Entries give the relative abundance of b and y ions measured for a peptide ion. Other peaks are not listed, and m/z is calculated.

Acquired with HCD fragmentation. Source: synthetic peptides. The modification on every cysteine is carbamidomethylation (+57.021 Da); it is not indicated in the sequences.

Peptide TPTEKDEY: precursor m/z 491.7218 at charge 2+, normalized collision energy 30
182.081[19] = y1, 199.108[17] = b2, 300.155[1] = b3, 336.664[2] = b6²⁺, 392.672[4] = y6²⁺,
401.185[4] = b7²⁺, 429.198[2] = b4, 441.198[100] = y7²⁺, 554.246[9] = y4, 672.320[3] = b6,
683.288[10] = y5, 784.336[30] = y6, 801.362[6] = b7, 881.389[8] = y7

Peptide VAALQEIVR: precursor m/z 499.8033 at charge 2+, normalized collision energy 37
171.113[85] = b2, 175.119[31] = y1, 242.150[50] = b3, 274.187[11] = y2, 322.690[2] = y5²⁺,
355.234[2] = b4, 379.232[2] = y6²⁺, 387.271[20] = y3, 516.314[42] = y4, 644.373[80] = y5,
757.457[52] = y6, 828.494[100] = y7, 899.531[52] = y8

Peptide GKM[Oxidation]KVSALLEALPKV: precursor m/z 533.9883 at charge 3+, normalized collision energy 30
118.086[4] = y1, 186.124[10] = b2, 246.181[11] = y2, 280.665[2] = b5²⁺, 324.181[2] = b6²⁺,
328.703[1] = y6²⁺, 333.159[2] = b3, 343.234[100] = y3, 359.699[9] = b7²⁺, 385.245[10] = y7²⁺,
416.241[36] = b8²⁺, 441.787[2] = y8²⁺, 456.318[17] = y4, 461.254[4] = b4, 472.784[26] = b9²⁺,
527.355[39] = y5, 537.305[19] = b10²⁺, 560.323[6] = b5, 572.823[25] = b11²⁺, 629.365[11] = b12²⁺,
634.403[1] = y12²⁺, 647.354[4] = b6, 656.398[54] = y6, 677.892[1] = b13²⁺, 707.921[5] = y13²⁺,
718.392[12] = b7, 769.482[32] = y7, 831.476[23] = b8, 882.566[5] = y8, 944.560[5] = b9,
953.603[2] = y9, 1040.635[2] = y10, 1073.602[1] = b10, 1144.639[3] = b11, 1257.724[1] = b12

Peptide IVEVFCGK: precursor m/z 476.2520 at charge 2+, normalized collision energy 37
147.113[67] = y1, 204.134[36] = y2, 213.160[35] = b2, 342.202[5] = b3, 364.165[100] = y3,
419.710[3] = y7²⁺, 511.233[95] = y4, 610.302[36] = y5, 739.344[66] = y6, 838.413[46] = y7

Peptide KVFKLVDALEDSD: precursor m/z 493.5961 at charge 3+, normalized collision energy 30
134.045[100] = y1, 221.077[36] = y2, 228.171[7] = b2, 375.239[9] = b3, 415.760[5] = b7²⁺,
451.279[17] = b8²⁺, 503.334[6] = b4, 507.821[12] = b9²⁺, 572.342[14] = b10²⁺, 616.418[7] = b5,
629.856[37] = b11²⁺, 673.372[4] = b12²⁺, 715.487[9] = b6, 830.513[6] = b7, 901.551[20] = b8,
1014.635[13] = b9

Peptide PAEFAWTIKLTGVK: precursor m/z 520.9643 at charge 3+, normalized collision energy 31
147.113[40] = y1, 169.097[45] = b2, 246.181[5] = y2, 298.140[26] = b3, 303.203[7] = y3,
323.218[7] = y6²⁺, 379.760[9] = y7²⁺, 404.250[14] = y4, 430.284[12] = y8²⁺, 445.208[14] = b4,
516.245[25] = b5, 517.334[28] = y5, 523.324[23] = y9²⁺, 558.842[24] = y10²⁺, 579.321[2] = b10²⁺,
632.377[43] = y11²⁺, 645.429[39] = y6, 658.356[5] = b12²⁺, 696.898[71] = y12²⁺, 702.325[15] = b6,
732.417[100] = y13²⁺, 758.513[27] = y7, 803.372[8] = b7, 859.561[37] = y8, 916.456[2] = b8,
1045.641[17] = y9, 1116.678[8] = y10, 1263.746[3] = y11, 1315.704[1] = b12

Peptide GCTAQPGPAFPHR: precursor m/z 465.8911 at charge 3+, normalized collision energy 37
156.593[1] = y2²⁺, 175.119[48] = y1, 205.119[8] = y3²⁺, 218.059[22] = b2, 278.653[2] = y4²⁺,
312.178[10] = y2, 319.107[7] = b3, 362.698[26] = y6²⁺, 390.144[5] = b4, 391.209[9] = y7²⁺,
409.231[100] = y3, 439.735[14] = y8²⁺, 518.203[7] = b5, 539.283[4] = y10²⁺, 556.299[45] = y4,
615.255[1] = b6, 627.336[34] = y5, 672.277[2] = b7, 724.389[44] = y6, 781.410[47] = y7,
878.463[56] = y8

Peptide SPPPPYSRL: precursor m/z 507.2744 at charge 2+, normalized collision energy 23
185.092[39] = b2, 282.145[11] = b3, 318.179[2] = y5²⁺, 366.706[9] = y6²⁺, 415.232[100] = y7²⁺,
463.758[20] = y8²⁺, 635.351[7] = y5, 732.404[27] = y6, 829.457[82] = y7

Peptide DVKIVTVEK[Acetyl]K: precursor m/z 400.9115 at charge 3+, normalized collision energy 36
147.113[38] = y1, 159.113[11] = y2²⁺, 215.103[12] = b2, 273.168[2] = y4²⁺, 317.218[100] = y2,
343.198[18] = b3, 446.261[46] = y3, 456.282[65] = b4, 545.329[32] = y4, 555.350[17] = b5,
646.377[20] = y5, 745.445[3] = y6

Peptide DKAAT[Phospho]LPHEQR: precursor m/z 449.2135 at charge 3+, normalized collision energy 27
175.119[8] = y1, 244.129[21] = b2, 285.143[8] = y4²⁺, 303.178[19] = y2, 315.166[11] = b3,
333.670[56] = y5²⁺, 386.203[6] = b4, 390.212[15] = y6²⁺, 432.220[62] = y3, 457.710[2] = b8²⁺,
551.756[25] = y9²⁺, 569.279[26] = y4, 666.332[100] = y5, 779.416[4] = y6

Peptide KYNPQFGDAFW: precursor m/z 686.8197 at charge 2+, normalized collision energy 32
205.097[100] = y1, 292.166[4] = b2, 316.164[2] = b5²⁺, 352.166[41] = y2, 406.208[27] = b3,
511.241[3] = b9²⁺, 538.230[8] = y4, 631.320[16] = b5, 742.320[3] = y6, 778.388[11] = b6,
835.410[4] = b7, 950.437[31] = b8, 967.431[7] = y8, 1021.474[52] = b9, 1168.542[27] = b10

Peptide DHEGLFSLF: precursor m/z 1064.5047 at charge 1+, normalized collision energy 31
166.086[2] = y1, 253.093[92] = b2, 279.170[4] = y2, 382.136[66] = b3, 439.157[100] = b4,
552.241[93] = b5, 699.310[48] = b6, 786.342[29] = b7, 899.426[11] = b8, 949.478[3] = y8

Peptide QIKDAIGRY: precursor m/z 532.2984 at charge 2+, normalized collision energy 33
182.081[5] = y1, 242.150[7] = b2, 338.182[3] = y2, 395.204[38] = y3, 411.727[27] = y7²⁺,
441.761[28] = b8²⁺, 485.272[2] = b4, 508.288[24] = y4, 579.325[72] = y5, 694.352[100] = y6,
822.447[97] = y7, 935.531[4] = y8

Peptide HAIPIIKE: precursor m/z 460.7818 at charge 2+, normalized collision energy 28
148.060[5] = y1, 209.103[70] = b2, 276.155[74] = y2, 322.187[100] = b3, 387.255[1] = b7²⁺,
389.239[15] = y3, 419.240[14] = b4, 532.324[94] = b5, 599.376[33] = y5, 645.408[71] = b6,
712.460[18] = y6, 783.497[12] = y7